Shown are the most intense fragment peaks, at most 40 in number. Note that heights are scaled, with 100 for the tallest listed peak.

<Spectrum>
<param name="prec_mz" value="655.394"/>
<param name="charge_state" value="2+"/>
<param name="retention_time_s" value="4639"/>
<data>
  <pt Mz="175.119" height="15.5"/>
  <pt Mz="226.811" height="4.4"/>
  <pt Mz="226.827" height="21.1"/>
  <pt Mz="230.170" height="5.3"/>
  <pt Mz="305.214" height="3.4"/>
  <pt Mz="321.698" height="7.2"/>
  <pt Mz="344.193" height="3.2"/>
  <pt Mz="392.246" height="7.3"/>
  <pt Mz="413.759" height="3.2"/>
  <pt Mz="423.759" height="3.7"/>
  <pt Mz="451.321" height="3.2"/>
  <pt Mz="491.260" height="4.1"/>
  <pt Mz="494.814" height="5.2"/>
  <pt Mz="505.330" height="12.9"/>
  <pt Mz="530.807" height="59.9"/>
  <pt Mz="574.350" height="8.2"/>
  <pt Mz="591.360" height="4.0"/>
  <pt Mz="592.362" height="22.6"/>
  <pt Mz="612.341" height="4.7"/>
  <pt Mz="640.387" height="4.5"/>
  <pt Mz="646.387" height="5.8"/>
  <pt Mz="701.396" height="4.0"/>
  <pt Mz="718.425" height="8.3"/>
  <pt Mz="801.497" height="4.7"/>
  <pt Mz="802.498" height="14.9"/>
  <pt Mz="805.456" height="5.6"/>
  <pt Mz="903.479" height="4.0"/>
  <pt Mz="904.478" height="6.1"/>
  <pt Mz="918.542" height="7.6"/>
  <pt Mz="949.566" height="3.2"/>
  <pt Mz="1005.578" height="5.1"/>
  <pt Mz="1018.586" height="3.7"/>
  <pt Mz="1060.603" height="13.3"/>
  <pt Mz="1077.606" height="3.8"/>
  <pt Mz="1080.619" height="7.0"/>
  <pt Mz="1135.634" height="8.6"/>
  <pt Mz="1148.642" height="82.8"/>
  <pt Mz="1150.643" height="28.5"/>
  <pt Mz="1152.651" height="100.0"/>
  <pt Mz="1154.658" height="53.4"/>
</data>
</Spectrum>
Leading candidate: [+304.2071]-SLSPLFSVR
Estimated confidence: confident, 99%
PTMs: a TMTpro tag on the N-terminus
Formula: C54[13C]7H101N13[15N]2O16
Matched intensity: 23%
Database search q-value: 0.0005
Organism: Bdellovibrio bacteriovorus
Neutral mass: 1308.773 Da
Order not shown by the fragments: P4-L5, S7-V8
Identified fragments:
175.12	y1
718.43	y6
805.46	y7
918.54	y8
392.25	b1
505.33	b2
592.36	b3
802.50	b5
949.57	b6
344.19	y3-17
491.26	y4-17
701.40	y6-17
574.35	b3-18
1018.59	b7-18
646.39	precursor-18^2
305.21	intact tag

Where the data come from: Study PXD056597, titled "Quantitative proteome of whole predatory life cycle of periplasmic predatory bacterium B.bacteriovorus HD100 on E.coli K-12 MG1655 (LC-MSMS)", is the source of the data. The sample originates from Bdellovibrio bacteriovorus HD100. The sample: strain: HD100 and K-12 MG1655; material: cell pellet; genotype: wild type; medium: Ca/HEPES buffer. Proteolysis was carried out with trypsin. Measurements were performed with Orbitrap Fusion Lumos as the instrument.